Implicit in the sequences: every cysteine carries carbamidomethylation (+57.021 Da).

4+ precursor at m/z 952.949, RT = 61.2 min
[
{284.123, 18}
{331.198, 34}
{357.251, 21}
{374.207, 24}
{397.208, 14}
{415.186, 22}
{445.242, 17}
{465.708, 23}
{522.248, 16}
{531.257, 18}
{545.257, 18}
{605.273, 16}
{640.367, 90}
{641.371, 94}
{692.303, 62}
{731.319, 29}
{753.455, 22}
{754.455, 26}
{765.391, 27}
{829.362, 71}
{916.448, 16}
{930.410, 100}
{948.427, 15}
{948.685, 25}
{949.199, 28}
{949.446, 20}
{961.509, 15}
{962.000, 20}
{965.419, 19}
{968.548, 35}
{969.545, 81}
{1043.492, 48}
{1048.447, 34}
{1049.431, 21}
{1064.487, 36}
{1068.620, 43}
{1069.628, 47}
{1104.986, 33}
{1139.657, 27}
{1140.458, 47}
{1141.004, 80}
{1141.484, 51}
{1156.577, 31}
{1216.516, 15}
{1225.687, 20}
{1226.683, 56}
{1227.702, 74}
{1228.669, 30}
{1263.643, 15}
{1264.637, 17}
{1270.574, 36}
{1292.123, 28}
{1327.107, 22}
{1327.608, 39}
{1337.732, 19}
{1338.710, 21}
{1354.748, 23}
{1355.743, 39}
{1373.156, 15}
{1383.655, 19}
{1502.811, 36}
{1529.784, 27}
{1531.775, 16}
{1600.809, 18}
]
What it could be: {"KTDAEGEFSVYGEEDETHAIAPYLLITHSCNPSK": "secure, 99%"}
Modifications: only the fixed ones; Explained intensity: 41%; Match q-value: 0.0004; Measured neutral mass: 3807.767 Da; Order not fixed by the main ion series: K1-E5, G6-E7, F8-S9, Y11-T17, H18-A19, P22-Y23, P32-K34
Peak assignments:
y3: 331.198
PYL internal: 374.207
y7 2+: 415.186
y4: 445.242
y8 2+: 465.708
y9 2+: 522.248
b5: 545.257
y5: 605.273
y6: 692.303
b7: 731.319
y13 2+: 765.391
y7: 829.362
y8: 930.410
precursor-NH3 4+: 948.685
y17 2+: 961.509
b9: 965.419
y9: 1043.492
b19 2+: 1048.447
b10: 1064.487
b20 2+: 1104.986
y10: 1156.577
b23 2+: 1270.574
b24 2+: 1327.107
b24 2+ M+1: 1327.608
y24 2+: 1373.156
b25 2+: 1383.655
y13: 1529.784
y14: 1600.809

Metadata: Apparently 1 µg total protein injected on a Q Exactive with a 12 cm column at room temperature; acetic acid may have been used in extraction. Enzyme used for proteolysis: trypsin. Fragmentation = HCD.